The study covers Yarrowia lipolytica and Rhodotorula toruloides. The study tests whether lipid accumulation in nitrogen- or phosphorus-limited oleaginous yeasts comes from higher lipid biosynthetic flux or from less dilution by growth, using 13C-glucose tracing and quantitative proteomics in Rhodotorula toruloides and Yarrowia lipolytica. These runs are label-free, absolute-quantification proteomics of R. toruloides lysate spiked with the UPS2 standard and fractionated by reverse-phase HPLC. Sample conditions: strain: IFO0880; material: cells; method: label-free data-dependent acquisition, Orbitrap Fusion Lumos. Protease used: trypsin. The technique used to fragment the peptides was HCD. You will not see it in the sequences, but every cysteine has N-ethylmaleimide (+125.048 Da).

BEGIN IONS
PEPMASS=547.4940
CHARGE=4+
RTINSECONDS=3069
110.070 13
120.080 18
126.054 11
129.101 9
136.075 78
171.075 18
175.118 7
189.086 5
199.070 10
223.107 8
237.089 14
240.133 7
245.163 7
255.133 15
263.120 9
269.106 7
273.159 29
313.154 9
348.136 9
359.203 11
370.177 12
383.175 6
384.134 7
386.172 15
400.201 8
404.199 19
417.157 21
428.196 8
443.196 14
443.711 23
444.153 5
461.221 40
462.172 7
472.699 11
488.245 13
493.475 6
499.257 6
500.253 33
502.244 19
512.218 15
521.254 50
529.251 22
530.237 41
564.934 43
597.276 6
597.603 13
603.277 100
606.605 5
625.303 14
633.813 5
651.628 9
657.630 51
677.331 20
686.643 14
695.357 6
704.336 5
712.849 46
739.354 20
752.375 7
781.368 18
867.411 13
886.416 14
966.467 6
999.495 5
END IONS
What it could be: {"ESYDMHASN[Ammonia-loss]GILFNHESPR": 0.70}
Neutral mass: 2185.947 Da
Annotated peaks:
110.07 imm H
120.08 imm F
136.08 imm Y
175.12 y1
189.09 a2
199.07 b2-H2O
269.11 int(MH)
313.15 y5²⁺
359.20 y3
370.18 y6²⁺
384.13 int(DMH)
443.71 y7²⁺
488.25 y4
493.48 y17⁴⁺
500.25 y8²⁺
521.25 y14³⁺
564.93 y15³⁺
603.28 y16³⁺
625.30 y5
633.81 y11²⁺
657.63 y17³⁺
677.33 y12²⁺
686.64 y18³⁺
704.34 y13-NH3²⁺
712.85 y13²⁺
886.42 y7
999.50 y8